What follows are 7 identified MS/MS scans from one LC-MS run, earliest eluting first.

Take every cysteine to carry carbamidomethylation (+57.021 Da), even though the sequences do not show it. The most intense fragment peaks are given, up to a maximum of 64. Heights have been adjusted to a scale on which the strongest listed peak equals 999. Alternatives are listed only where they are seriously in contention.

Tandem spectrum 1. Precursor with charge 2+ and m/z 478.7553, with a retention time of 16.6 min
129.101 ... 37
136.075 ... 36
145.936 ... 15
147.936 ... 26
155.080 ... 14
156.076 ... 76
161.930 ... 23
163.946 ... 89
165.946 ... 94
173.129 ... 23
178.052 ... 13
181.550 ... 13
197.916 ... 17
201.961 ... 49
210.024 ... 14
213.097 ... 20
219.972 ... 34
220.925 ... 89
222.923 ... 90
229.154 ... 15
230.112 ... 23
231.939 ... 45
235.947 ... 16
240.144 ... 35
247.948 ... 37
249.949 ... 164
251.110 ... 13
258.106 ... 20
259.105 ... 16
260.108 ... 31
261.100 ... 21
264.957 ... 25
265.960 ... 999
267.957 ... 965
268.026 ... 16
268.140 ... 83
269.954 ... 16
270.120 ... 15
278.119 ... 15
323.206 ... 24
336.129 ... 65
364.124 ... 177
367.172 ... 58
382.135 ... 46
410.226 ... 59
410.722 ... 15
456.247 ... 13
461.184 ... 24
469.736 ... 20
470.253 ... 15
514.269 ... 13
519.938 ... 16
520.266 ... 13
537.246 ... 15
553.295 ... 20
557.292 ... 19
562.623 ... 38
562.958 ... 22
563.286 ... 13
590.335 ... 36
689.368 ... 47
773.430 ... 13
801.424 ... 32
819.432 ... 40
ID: (pyro)-QRPPKPGGH 90%
Modified residues: cyclisation to pyroglutamate on the N-terminus; Calculated mass: 955.4988 Da; From protein: Proline-rich protein 4 (PRR4, Q16378); Position in protein: 71-79; Species: Homo sapiens
Fragment assignments: 156.076 -> y1, 213.097 -> y2, 240.144 -> a2, 251.110 -> b2-NH3, 268.140 -> b2, 270.120 -> y3, 367.172 -> y4, 590.335 -> b5, 689.368 -> y7, 801.424 -> b8

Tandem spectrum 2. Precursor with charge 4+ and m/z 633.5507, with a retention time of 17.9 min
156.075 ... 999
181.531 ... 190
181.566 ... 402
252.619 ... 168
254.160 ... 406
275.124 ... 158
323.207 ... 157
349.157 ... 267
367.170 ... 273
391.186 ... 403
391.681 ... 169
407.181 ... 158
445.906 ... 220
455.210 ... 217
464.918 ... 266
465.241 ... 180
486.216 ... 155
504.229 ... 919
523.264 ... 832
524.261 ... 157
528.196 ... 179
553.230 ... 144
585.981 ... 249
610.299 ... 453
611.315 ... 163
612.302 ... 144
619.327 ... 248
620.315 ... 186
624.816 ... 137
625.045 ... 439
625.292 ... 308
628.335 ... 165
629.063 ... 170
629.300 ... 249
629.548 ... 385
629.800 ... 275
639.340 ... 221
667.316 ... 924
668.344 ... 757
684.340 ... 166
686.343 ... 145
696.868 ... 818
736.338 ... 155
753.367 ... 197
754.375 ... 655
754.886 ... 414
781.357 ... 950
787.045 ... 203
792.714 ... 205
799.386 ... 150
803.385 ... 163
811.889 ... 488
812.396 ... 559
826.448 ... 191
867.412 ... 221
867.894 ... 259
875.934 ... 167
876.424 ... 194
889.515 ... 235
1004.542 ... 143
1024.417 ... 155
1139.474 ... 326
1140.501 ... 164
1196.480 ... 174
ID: RPPGDSGNQDDGPQQRPPKPGGHH 99%
Modified residues: none; Calculated mass: 2530.1810 Da; From protein: Proline-rich protein 4 (PRR4, Q16378); Position in protein: 57-80; Species: Homo sapiens
Fragment assignments: 156.075 -> y1, 252.619 -> y5++, 254.160 -> b2, 275.124 -> y2-H2O, 323.207 -> internal PPK, 391.186 -> b8++, 407.181 -> y4, 445.906 -> y12+++, 455.210 -> b9++, 464.918 -> y13+++, 504.229 -> y5, 523.264 -> b5, 610.299 -> b6, 611.315 -> y11-NH3++, 629.300 -> parent-NH3++++, 629.548 -> parent-NH3++++ isotope, 629.800 -> parent-NH3++++ 2nd isotope, 667.316 -> b7, 668.344 -> y12++, 696.868 -> y13++, 753.367 -> a8, 754.375 -> y14++, 781.357 -> b8, 792.714 -> b23+++, 803.385 -> y15-NH3++, 811.889 -> y15++, 812.396 -> y15++ isotope, 826.448 -> y8, 867.412 -> y16-NH3++, 875.934 -> y16++, 1139.474 -> b11, 1196.480 -> b12

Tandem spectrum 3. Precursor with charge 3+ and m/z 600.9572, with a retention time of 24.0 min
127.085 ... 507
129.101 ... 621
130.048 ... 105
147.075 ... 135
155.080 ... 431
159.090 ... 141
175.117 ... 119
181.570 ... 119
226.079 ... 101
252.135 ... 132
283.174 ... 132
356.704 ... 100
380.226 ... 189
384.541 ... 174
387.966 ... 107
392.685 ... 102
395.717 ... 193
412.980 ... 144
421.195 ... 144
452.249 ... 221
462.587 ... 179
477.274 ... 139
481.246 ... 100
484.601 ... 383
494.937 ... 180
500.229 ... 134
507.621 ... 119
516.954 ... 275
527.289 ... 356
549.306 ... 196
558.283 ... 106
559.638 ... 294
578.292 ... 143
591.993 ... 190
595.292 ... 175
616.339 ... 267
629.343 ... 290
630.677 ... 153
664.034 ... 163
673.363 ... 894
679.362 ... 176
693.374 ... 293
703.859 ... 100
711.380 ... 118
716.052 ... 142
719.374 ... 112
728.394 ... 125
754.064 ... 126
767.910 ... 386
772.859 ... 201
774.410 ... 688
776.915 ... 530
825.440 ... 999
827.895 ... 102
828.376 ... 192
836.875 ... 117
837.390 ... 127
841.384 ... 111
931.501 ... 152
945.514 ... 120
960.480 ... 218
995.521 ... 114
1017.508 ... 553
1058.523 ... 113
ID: KQSESSHGWTGPSTGVR 99%
Modified residues: none; Calculated mass: 1799.8551 Da; From protein: Filaggrin (FLG, P20930); Position in protein: 801-817; Species: Homo sapiens
Fragment assignments: 159.090 -> immonium W, 175.117 -> y1, 392.685 -> b7++, 421.195 -> b8++, 595.292 -> parent-NH3+++, 616.339 -> y6, 673.363 -> y7, 772.859 -> y15++, 774.410 -> y8, 827.895 -> y16-H2O++, 828.376 -> y16-NH3++, 836.875 -> y16++, 841.384 -> b8, 960.480 -> y9, 1017.508 -> y10

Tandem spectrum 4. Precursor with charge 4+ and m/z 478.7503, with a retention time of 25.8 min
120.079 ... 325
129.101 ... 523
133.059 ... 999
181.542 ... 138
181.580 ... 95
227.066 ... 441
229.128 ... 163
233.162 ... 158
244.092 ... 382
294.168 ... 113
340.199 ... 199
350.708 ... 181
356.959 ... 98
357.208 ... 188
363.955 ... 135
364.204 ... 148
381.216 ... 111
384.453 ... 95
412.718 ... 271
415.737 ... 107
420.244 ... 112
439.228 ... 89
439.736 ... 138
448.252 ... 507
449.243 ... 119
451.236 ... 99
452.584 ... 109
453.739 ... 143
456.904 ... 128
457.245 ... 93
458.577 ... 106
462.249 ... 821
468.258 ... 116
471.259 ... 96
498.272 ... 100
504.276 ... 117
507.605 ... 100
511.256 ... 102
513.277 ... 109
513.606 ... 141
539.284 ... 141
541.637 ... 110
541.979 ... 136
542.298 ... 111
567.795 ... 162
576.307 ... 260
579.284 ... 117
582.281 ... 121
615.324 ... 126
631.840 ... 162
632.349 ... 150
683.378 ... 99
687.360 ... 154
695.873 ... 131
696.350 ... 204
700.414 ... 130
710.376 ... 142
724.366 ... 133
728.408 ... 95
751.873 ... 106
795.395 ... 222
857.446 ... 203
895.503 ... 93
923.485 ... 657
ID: KAGKGMHGGVPGGKQFIEN 99%
Modified residues: none; Calculated mass: 1910.9785 Da; From protein: Extracellular glycoprotein lacritin (LACRT, Q9GZZ8); Position in protein: 101-119; Species: Homo sapiens
Fragment assignments: 120.079 -> b3-H2O++, 133.059 -> y1, 244.092 -> y2-H2O, 340.199 -> internal PGGK, 412.718 -> b9++, 453.739 -> b10-NH3++, 462.249 -> b10++, 468.258 -> internal PGGKQ, 513.277 -> b16+++, 539.284 -> b12++, 567.795 -> b13++, 615.324 -> internal PGGKQF, 631.840 -> b14++, 687.360 -> b15-NH3++, 695.873 -> b15++, 710.376 -> b7, 923.485 -> b10

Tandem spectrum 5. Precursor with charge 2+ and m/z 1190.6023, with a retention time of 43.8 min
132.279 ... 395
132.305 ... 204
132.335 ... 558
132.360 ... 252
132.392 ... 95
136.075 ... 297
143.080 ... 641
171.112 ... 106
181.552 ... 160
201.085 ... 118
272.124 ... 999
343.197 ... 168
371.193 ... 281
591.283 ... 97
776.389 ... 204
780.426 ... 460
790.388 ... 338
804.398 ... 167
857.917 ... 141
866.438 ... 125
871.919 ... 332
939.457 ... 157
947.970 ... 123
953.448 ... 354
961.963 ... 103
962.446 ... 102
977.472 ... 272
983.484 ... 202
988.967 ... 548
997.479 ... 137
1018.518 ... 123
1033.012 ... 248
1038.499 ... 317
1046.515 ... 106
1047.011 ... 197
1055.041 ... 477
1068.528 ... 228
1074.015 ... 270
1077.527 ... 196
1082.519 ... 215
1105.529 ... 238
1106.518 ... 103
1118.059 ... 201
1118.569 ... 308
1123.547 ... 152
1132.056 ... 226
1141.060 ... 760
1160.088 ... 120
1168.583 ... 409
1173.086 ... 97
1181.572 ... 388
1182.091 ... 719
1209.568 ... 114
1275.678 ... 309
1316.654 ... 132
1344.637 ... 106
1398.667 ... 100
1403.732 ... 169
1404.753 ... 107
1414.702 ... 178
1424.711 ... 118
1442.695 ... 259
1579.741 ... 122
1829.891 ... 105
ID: AAEVYGTERQPRTHYYAVAVV 99%
Modified residues: none; Calculated mass: 2379.1971 Da; From protein: Lactotransferrin (LTF, P02788); Position in protein: 97-117; Species: Homo sapiens
Fragment assignments: 136.075 -> immonium Y, 143.080 -> b2, 171.112 -> internal AV, 201.085 -> internal AE, 272.124 -> b3, 343.197 -> a4, 371.193 -> b4, 591.283 -> b6, 780.426 -> y13++, 790.388 -> b14-NH3++, 871.919 -> b15-NH3++, 953.448 -> b16-NH3++, 961.963 -> b16++, 977.472 -> b9, 988.967 -> b17-NH3++, 997.479 -> b17++, 1038.499 -> b18-NH3++, 1046.515 -> y18-NH3++, 1047.011 -> b18++, 1055.041 -> y18++, 1074.015 -> b19-NH3++, 1077.527 -> a10, 1082.519 -> b19++, 1105.529 -> b10, 1123.547 -> b20-NH3++, 1132.056 -> b20++, 1182.091 -> parent-NH3++, 1275.678 -> y11, 1403.732 -> y12, 1442.695 -> b13-NH3, 1579.741 -> b14-NH3

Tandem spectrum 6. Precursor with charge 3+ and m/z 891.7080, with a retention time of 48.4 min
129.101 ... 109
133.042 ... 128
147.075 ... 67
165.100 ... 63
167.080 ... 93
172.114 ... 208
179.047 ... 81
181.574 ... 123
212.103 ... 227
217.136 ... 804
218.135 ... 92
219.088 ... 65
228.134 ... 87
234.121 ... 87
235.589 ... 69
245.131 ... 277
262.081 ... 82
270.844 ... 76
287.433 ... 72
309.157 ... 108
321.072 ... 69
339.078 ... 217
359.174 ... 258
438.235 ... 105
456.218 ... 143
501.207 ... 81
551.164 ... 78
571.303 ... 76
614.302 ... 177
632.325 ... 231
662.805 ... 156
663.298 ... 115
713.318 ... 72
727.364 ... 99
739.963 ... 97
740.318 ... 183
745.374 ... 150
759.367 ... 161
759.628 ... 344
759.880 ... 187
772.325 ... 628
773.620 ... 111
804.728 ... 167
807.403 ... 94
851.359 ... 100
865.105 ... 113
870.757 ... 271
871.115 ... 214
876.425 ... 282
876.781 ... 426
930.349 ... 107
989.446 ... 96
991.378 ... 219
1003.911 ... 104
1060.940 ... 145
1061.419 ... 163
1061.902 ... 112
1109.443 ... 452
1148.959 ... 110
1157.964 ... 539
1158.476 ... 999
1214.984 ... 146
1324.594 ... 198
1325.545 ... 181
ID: MLNPPNFCEMDGQCKRDLKCC 90%
Modified residues: only the fixed ones; Calculated mass: 2672.1096 Da; From protein: Antileukoproteinase (SLPI, P03973); Position in protein: 98-118; Species: Homo sapiens
Fragment assignments: 133.042 -> immonium C(cam), 179.047 -> y1, 217.136 -> a2, 245.131 -> b2, 309.157 -> internal NPP, 339.078 -> y2, 359.174 -> b3, 662.805 -> y10++, 1003.911 -> y15++, 1060.940 -> y16++, 1109.443 -> y17++, 1148.959 -> y18-H2O++, 1157.964 -> y18++, 1214.984 -> y19++, 1324.594 -> y10

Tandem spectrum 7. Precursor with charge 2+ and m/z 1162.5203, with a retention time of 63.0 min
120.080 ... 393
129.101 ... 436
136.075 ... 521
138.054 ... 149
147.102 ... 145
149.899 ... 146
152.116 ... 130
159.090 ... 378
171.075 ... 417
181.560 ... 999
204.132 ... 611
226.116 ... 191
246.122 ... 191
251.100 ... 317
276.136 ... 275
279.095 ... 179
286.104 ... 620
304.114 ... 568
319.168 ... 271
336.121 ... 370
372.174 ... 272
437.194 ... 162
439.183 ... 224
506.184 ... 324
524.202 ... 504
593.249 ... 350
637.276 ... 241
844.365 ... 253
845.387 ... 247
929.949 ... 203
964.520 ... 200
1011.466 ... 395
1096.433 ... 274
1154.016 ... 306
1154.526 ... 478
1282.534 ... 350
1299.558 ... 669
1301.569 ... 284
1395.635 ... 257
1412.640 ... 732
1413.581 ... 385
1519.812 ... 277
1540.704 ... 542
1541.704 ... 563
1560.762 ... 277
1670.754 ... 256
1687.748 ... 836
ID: STDYGIFQINSRYWCNDGK 90%
Modified residues: only the fixed ones; Calculated mass: 2323.0328 Da; From protein: Lysozyme C (LYZ, P61626); Position in protein: 69-87; Species: Homo sapiens
Fragment assignments: 120.080 -> immonium F, 129.101 -> y1-H2O, 136.075 -> immonium Y, 159.090 -> immonium W, 171.075 -> b2-H2O, 204.132 -> y2, 276.136 -> internal FQ, 286.104 -> b3-H2O, 304.114 -> b3, 336.121 -> internal DYG, 506.184 -> b5-H2O, 524.202 -> b5, 593.249 -> y9++, 637.276 -> b6, 1154.016 -> parent-NH3++, 1154.526 -> parent-NH3++ isotope, 1282.534 -> y10-NH3, 1299.558 -> y10, 1395.635 -> y11-NH3, 1412.640 -> y11, 1540.704 -> y12, 1541.704 -> y12 isotope, 1670.754 -> y13-NH3, 1687.748 -> y13

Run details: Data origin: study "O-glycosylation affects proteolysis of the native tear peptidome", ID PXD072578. The sample analysed here came from Homo sapiens. Take into account that no protease digestion was applied to these peptides. How were the spectra acquired? On Orbitrap Eclipse, using HCD.